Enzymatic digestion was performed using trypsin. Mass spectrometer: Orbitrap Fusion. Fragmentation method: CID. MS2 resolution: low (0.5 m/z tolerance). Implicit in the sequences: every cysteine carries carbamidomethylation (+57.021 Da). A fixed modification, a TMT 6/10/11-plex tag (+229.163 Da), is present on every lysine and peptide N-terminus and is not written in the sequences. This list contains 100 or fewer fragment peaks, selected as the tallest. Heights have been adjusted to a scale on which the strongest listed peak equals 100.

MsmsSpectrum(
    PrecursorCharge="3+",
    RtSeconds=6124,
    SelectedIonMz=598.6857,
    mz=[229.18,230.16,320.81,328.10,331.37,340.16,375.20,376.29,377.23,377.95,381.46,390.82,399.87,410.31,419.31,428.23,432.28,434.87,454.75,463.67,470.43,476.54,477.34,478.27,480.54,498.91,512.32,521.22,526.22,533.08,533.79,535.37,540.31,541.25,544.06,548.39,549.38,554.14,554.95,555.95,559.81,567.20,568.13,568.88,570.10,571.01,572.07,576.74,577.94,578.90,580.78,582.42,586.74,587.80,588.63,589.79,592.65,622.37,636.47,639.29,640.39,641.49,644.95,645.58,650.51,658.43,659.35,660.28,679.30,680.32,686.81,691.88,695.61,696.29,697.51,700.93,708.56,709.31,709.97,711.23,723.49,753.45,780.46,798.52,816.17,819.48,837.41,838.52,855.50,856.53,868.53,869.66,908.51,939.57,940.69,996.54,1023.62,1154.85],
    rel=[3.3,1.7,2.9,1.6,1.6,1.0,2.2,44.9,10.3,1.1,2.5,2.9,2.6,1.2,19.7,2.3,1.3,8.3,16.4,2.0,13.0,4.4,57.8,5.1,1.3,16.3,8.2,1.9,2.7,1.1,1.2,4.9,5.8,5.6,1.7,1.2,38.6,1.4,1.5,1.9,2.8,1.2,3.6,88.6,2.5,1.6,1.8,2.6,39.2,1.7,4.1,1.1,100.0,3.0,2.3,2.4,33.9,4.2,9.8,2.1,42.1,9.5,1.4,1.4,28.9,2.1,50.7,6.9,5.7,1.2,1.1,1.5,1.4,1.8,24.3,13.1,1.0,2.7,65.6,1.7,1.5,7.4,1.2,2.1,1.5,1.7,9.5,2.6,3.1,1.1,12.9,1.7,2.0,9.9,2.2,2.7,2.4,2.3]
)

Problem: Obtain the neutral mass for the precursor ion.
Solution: The m/z less the proton mass (1.00728), all multiplied by 3, is 1793.035 Da.

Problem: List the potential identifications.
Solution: TPIVIDAGTGYTK
Confidence in the match: near certain

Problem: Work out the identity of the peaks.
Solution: 568.88 is b10-18^2 or y9-18^2, 709.97 is b12^2, 477.34 is y2, 659.35 is b11^2, 376.29 is y1, 640.39 is y3 or b4, 577.94 is y9^2 or b10^2, 549.38 is b9^2, 592.65 is p-18^3, 650.51 is b11-18^2, 697.51 is y4, 419.31 is y6-18^2, 454.75 is y7-18^2, 498.91 is b8^2, 700.93 is b12-18^2, 470.43 is b7^2, 868.53 is b6, 377.23 is y1 M+1, 939.57 is b7, 434.87 is b6^2, 512.32 is y8-18^2, 753.45 is b5, 540.31 is b9-18^2, 478.27 is y2 M+1, 855.50 is y6, 996.54 is b8, 399.87 is y5^2, 940.69 is b7 M+1, 798.52 is y5, 463.67 is y7^2, 908.51 is y7-18, 869.66 is b6 M+1, 856.53 is y6 M+1

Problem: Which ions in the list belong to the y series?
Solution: y1, y2, y4, y5, y6 and y7.

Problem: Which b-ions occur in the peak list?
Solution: b5, b6, b7, b8, b9, b11 and b12.

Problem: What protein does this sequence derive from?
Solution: Actin-related protein 3 (PAPYR_697, A0ABQ8UU89), residues 5 to 17.

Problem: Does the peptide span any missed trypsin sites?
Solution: The peptide contains none.